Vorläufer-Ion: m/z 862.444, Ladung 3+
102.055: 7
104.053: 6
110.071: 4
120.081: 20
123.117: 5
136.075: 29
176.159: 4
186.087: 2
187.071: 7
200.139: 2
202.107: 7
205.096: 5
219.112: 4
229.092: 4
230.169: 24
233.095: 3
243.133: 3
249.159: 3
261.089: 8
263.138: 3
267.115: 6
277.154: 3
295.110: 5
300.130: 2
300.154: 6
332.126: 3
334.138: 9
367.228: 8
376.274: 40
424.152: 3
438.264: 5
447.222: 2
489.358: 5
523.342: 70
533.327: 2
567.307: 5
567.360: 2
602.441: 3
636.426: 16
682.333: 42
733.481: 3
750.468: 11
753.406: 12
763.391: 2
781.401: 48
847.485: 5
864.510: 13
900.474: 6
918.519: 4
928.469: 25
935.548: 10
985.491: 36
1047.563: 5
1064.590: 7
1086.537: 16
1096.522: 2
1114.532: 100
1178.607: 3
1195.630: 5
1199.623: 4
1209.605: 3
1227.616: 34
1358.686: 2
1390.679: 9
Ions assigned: y1 (376.274), y2 (523.342), y3 (636.426), y4 (750.468), y5 (864.510), y6 (935.548), y7 (1064.590), y8 (1195.630), y9 (1358.686), b1 (367.228), b2 (438.264), b3 (567.307), b4 (682.333), b5 (781.401), b6 (928.469), b7 (985.491), b8 (1114.532), b9 (1227.616), b10 (1390.679), y5-NH3 (847.485), y6-NH3 (918.519), y7-NH3 (1047.563), y8-NH3 (1178.607), b5-H2O (763.391), b8-H2O (1096.522), b9-H2O (1209.605), a5 (753.406), a6 (900.474), a8 (1086.537), a9 (1199.623), internal AN (186.087), internal GE (187.071), internal FG (205.096), internal NN (229.092), internal ME-CO (233.095), internal EL (243.133), internal LY-CO (249.159), internal ME (261.089), internal YM-CO (267.115), internal LY (277.154), internal YM (295.110), internal ANN (300.130), internal GEL (300.154), internal MEA (332.126), internal FGE (334.138), internal YME (424.152), internal FGEL (447.222), immonium E (102.055), immonium M (104.053), immonium H (110.071), immonium F (120.081), immonium Y (136.075), intact tag (230.169)
Best hit: (+229.16)-HAEDVFGELYMEANNIFK(+229.16)
P(correct): 0.99
Runners-up: none
Monoisotopic mass: 2584.3038 Da
Matched intensity: 95%
Source protein: Wiskott-Aldrich syndrome protein family member (NEMVEDRAFT_v1g129274, A7SRY9)
Position in protein: 47-64
Protein's organism: Nematostella vectensis
Stretches of unproven order: none

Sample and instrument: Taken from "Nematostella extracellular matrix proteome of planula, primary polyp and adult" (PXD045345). The sample originates from Nematostella vectensis. enzyme=trypsin. Note that the instrument was Q Exactive.